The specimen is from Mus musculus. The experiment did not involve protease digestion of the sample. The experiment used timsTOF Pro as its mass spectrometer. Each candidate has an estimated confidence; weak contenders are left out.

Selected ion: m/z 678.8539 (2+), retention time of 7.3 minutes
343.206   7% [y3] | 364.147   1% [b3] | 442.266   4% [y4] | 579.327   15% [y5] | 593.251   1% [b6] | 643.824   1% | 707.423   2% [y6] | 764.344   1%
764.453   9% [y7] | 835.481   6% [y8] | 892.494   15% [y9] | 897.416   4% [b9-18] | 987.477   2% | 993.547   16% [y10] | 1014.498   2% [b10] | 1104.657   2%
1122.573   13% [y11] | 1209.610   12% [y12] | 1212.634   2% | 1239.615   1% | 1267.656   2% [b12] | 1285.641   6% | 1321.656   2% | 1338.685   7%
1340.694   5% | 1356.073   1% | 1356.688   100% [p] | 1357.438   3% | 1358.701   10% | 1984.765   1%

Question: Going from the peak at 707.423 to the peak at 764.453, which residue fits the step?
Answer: Delta = 57.030; match: glycine (G) (residue mass 57.021).

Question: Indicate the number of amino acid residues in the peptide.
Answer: A total of 13 residues.

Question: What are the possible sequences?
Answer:
#1 FSETGAGKHVPRA, probability 99%

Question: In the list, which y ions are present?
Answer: y3, y4, y5, y6, y7, y8, y9, y10, y11 and y12.